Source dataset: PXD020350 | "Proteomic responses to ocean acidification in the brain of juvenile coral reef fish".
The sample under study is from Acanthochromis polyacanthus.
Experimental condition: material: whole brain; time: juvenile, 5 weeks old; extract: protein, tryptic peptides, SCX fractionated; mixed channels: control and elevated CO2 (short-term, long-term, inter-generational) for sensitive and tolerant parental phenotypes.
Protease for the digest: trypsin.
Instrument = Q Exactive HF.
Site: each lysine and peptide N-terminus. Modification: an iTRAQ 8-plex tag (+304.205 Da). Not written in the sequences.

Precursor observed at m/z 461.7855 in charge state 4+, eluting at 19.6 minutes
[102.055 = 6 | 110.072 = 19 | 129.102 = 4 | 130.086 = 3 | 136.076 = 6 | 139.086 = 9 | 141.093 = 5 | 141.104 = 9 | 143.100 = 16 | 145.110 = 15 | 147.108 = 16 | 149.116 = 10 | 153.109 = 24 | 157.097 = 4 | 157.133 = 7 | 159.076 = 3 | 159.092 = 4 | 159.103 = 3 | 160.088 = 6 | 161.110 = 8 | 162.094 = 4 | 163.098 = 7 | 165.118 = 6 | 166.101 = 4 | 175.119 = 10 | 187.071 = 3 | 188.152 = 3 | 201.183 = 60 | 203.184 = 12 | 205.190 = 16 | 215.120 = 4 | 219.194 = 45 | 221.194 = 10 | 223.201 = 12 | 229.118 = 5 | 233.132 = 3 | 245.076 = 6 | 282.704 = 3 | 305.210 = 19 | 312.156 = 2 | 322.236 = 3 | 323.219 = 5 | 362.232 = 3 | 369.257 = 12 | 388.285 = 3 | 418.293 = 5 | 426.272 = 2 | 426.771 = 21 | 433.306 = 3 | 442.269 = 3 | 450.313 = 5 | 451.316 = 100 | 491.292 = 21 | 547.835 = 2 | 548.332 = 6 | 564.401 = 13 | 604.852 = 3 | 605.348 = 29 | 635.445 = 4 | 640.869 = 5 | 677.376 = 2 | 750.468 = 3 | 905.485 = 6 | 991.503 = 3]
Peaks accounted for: 451.316 y1 +K; 564.401 y2 +L; 282.704 y2++; 635.445 y3 +A; 750.468 y4 +D; 369.257 b1++ +K; 426.771 b2++ +D; 491.292 b3++ +E; 547.835 b4++ +L; 605.348 b5++ +D; 640.869 b6++ +A; 433.306 y1-H2O; 102.055 Imm-E; 305.210 tag ion
Best hit: KDELDALK
Est. probability: 99%
Theoretical neutral mass: 1843.1183 Da; Backbone bonds with an ion: 7 of 7; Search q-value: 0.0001; Organism: Acanthochromis polyacanthus; Precursor neutral mass: 1843.113 Da